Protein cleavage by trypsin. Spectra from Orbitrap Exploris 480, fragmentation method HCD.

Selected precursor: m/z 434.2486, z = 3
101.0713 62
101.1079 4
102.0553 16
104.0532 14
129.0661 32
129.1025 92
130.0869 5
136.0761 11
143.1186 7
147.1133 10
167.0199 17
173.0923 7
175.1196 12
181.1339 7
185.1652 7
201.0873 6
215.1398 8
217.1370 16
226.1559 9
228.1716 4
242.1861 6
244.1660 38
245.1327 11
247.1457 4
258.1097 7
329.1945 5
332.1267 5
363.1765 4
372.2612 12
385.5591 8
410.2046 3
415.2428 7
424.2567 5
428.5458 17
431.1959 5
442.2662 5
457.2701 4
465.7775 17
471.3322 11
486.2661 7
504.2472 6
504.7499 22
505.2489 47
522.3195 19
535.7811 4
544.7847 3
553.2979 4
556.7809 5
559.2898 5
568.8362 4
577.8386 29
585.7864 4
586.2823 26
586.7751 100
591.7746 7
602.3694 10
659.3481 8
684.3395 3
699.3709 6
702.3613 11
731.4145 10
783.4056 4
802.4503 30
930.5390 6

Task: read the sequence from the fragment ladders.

Taking the precursor at m/z 434.2486 with its charge of 3+, we get a neutral mass of 1299.724 Da.

Reading from the C-terminal end, the y series starts at water plus a proton (19.018):
y1 147.1133: +128.0955 = K
y2 244.1660: +97.0527 = P
y3 372.2612: +128.0952 = K
y4 471.3322: +99.0710 = V
y5 602.3694: +131.0372 = M
y6 731.4145: +129.0451 = E
y7 802.4503: +71.0358 = A
y8 930.5390: +128.0887 = K
Remaining mass between the last y ion and MH+: 370.19 = an unassigned stretch

b series, read from the N-terminus, starting from a proton (1.007):
b? 129.0661: +128.0588 = a gap that could be Q, or A + G
b? 258.1097: +129.0436 = E
b? 699.3709: +441.2612 = an unassigned stretch

Given the precursor mass, the b ion at 258.1097 and the y ion at 930.5390 break bonds that are 113.09 apart: L/I

Reading, N- to C-terminus: <gap 128.0588>ELKAEMVKPK (unresolved stretches are given as masses). Each L may be isoleucine.

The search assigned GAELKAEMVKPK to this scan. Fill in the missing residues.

GA accounts for the 128.0588 gap (calc. 128.059).
Calculated mass 1299.722 Da; observed 1299.724 Da.

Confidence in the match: confident, 99%
Ions assigned:
- 101.0713: a2
- 101.1079: immonium K
- 102.0553: immonium E
- 104.0532: immonium M
- 129.0661: b2
- 129.1025: y1-H2O
- 130.0869: y1-NH3
- 147.1133: y1
- 226.1559: y2-H2O
- 244.1660: y2
- 258.1097: b3
- 332.1267: internal-AEM
- 372.2612: y3
- 415.2428: y11+++
- 431.1959: internal-AEMV
- 442.2662: internal-AELK
- 465.7775: y8++
- 471.3322: y4
- 522.3195: y9++
- 553.2979: b6-NH3
- 577.8386: y10-H2O++
- 602.3694: y5
- 699.3709: b7
- 731.4145: y6
- 802.4503: y7
- 930.5390: y8